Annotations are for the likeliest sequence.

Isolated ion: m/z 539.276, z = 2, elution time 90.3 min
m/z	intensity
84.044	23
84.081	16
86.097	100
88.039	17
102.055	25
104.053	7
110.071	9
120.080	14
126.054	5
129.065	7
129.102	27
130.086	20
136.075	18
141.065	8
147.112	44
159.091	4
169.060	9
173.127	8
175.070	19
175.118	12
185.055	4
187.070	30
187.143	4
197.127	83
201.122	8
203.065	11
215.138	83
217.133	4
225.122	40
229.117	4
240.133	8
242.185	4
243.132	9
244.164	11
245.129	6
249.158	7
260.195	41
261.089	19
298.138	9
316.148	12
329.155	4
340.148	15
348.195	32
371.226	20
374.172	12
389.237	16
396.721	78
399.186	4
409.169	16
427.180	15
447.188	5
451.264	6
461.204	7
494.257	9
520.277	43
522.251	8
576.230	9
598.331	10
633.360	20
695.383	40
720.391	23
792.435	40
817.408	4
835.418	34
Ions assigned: 147.112 [y1]; 260.195 [y2]; 389.237 [y3]; 520.277 [y4]; 633.360 [y5]; 720.391 [y6]; 835.418 [y7]; 243.132 [b2]; 129.102 [y1-H2O]; 130.086 [y1-NH3]; 242.185 [y2-H2O]; 371.226 [y3-H2O]; 817.408 [y7-H2O]; 225.122 [b2-H2O]; 340.148 [b3-H2O]; 427.180 [b4-H2O]; 102.055 [a1]; 215.138 [a2]; 173.127 [internal-SL-CO]; 175.070 [internal-DS-CO]; 185.055 [internal-DS-H2O]; 201.122 [internal-SL]; 203.065 [internal-DS]; 229.117 [internal-LD]; 245.129 [internal-LM]; 261.089 [internal-ME]; 298.138 [internal-LDS-H2O]; 316.148 [internal-LDS]; 374.172 [internal-LME]; 447.188 [internal-DSLM]; 461.204 [internal-SLME]; 84.044 [Imm-E-H2O]; 84.081 [Imm-K-NH3]; 86.097 [Imm-L/I]; 88.039 [Imm-D]; 104.053 [Imm-M]
Sequence: ELDSLMEIK
Confidence: 99%
Lower-ranked matches: none
Mods: none
Cleavages seen: 7 of 8
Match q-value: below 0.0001
Taxon: Sparus aurata
Residues the ladder does not order: E1-L2

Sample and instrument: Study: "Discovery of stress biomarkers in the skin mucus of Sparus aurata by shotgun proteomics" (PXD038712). The sample derives from Sparus aurata. The sample: material: skin mucus; treatment: hypoxia. Protease: trypsin. The peptides were measured on Q Exactive.